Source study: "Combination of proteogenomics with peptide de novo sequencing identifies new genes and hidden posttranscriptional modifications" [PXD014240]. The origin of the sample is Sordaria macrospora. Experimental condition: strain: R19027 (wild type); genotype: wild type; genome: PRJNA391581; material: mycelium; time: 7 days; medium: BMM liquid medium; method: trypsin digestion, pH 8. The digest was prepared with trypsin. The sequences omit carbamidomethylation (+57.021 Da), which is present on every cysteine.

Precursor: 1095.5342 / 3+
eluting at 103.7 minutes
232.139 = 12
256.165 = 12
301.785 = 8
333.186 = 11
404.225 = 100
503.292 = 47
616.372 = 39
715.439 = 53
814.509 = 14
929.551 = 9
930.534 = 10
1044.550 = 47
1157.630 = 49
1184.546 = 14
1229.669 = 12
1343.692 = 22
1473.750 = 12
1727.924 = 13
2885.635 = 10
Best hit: IAALDTSSGGNSQGDGQGPVEDALDDVVLVATGR (prob. 90%)
Bonds covered: 12 of 33
Species: Sordaria macrospora
Neutral mass: 3283.581 Da
Order taken from the database: I1-A3, L4-E21, D22-A23, G33-R34
Assigned peaks: 404.225 = y_4, 715.439 = y_7, 1157.630 = y_11, 1044.550 = y_10, 503.292 = y_5, 616.372 = y_6, 1343.692 = y_13, 814.509 = y_8, 1184.546 = b_13-H2O, 256.165 = b_3, 232.139 = y_2, 333.186 = y_3, 929.551 = y_9